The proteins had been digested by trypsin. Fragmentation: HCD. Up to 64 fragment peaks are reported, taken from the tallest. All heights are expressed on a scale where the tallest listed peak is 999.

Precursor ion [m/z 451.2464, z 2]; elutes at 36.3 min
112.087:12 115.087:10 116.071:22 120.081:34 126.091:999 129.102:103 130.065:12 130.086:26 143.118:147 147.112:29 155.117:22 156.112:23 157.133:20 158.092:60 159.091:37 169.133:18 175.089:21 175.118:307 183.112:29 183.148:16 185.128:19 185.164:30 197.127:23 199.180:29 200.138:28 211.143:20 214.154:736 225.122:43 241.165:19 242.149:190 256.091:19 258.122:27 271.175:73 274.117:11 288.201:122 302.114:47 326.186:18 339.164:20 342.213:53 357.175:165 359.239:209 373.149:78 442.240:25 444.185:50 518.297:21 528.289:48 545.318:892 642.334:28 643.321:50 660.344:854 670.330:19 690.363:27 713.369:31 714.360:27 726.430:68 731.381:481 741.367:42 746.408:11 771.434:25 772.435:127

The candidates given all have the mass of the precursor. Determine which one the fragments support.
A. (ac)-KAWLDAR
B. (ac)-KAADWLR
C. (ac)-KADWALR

C, (ac)-KADWALR.

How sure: 0.99
Matched peaks: y1 at 175.12, y2 at 288.20, y3 at 359.24, y4 at 545.32, y5 at 660.34, y6 at 731.38, b2 at 242.15, b3 at 357.18, y1-NH3 at 158.09, y2-NH3 at 271.18, y3-NH3 at 342.21, y4-NH3 at 528.29, y5-H2O at 642.33, y5-NH3 at 643.32, y6-H2O at 713.37, y6-NH3 at 714.36, b2-NH3 at 225.12, b3-H2O at 339.16, a1 at 143.12, a2 at 214.15, parent-H2O^2 at 442.24, AL-CO internal at 157.13, AL internal at 185.13, WA internal at 258.12, DW-CO internal at 274.12, DW internal at 302.11, ADW internal at 373.15, ADWA internal at 444.19, immonium R-NH3 at 112.09, immonium W at 159.09